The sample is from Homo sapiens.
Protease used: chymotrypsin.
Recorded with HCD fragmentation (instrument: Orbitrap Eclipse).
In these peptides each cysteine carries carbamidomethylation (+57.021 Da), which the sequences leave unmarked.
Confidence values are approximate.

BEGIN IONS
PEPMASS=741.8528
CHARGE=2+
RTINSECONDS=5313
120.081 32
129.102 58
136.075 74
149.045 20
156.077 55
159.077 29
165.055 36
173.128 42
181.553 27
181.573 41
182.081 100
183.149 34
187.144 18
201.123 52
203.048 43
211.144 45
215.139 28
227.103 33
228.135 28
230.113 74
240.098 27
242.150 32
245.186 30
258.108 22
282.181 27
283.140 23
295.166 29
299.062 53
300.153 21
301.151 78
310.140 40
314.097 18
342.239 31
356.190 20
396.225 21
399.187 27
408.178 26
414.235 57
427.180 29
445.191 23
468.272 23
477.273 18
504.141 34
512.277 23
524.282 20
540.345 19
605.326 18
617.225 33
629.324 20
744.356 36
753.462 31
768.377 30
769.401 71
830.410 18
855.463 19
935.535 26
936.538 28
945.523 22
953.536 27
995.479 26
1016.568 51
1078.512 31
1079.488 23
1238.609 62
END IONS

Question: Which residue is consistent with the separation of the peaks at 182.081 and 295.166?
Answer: Delta = 113.085; match: leucine or isoleucine (L/I) (residue mass 113.084).

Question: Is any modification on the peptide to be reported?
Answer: No, none to report.

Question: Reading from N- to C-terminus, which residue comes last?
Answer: Tyrosine (Y)

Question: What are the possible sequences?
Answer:
  SAAALQSDLEDSLY | 99%

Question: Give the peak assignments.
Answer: 182.081 -> y1; 295.166 -> y2; 159.077 -> b2; 230.113 -> b3; 301.151 -> b4; 414.235 -> b5; 629.324 -> b7; 744.356 -> b8; 283.140 -> b4-18; 396.225 -> b5-18; 524.282 -> b6-18; 445.191 -> internal SDLE; 136.075 -> Imm-Y

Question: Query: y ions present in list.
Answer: y1 and y2.

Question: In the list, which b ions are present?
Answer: b2, b3, b4, b5, b7 and b8.

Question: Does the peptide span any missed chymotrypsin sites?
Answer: No cut occurred after L5, L9 and L13, so the count is 3.